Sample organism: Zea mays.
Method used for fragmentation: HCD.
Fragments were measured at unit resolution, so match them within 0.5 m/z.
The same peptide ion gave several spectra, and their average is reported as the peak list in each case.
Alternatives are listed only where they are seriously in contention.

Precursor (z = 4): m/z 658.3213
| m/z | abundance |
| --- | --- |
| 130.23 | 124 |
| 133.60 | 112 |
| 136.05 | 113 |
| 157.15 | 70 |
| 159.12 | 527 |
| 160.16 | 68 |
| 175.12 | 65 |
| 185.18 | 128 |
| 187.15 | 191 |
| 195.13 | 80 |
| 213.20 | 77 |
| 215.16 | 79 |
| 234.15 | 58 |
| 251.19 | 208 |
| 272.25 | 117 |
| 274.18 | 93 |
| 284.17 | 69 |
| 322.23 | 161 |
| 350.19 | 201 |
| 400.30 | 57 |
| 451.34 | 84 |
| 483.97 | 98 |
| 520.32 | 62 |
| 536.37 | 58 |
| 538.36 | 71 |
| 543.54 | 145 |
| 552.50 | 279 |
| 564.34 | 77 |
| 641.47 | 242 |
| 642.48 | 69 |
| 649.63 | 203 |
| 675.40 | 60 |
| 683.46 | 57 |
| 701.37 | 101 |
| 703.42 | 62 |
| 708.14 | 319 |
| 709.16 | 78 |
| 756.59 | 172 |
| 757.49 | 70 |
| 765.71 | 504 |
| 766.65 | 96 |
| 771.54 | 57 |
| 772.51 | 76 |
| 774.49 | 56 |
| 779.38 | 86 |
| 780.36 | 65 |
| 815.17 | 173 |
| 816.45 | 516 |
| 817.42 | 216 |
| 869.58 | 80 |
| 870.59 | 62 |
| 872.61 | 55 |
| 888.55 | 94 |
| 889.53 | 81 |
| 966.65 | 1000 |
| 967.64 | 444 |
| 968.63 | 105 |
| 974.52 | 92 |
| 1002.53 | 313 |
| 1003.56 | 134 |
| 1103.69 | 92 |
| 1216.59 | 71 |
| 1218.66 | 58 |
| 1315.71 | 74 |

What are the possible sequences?
- LHAESYDWVDVPDHPIDQLQPR	confident

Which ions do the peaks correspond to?
966.65 is y8, 159.12 is immonium W, 816.45 is b7, 765.71 is y13 2+, 967.64 is y8 iso1, 708.14 is y12 2+, 1002.53 is b8, 552.50 is y9 2+, 641.47 is y5, 817.42 is b7 iso1, 251.19 is b2, 649.63 is b11-H2O 2+ or y11-H2O 2+, 815.17 is y14 2+, 756.59 is y6 or y13-H2O 2+, 322.23 is b3, 1003.56 is b8 iso1, 272.25 is y2, 136.05 is immonium Y, 701.37 is b6, 483.97 is y8 2+, 1103.69 is y9, 974.52 is a8, 451.34 is b4, 869.58 is y7, 538.36 is b5, 1216.59 is b10, 157.15 is y1-H2O, 642.48 is y5 iso1, 175.12 is y1, 520.32 is b5-H2O, 1218.66 is y10, 683.46 is b6-H2O, 400.30 is y3, 872.61 is b15-H2O 2+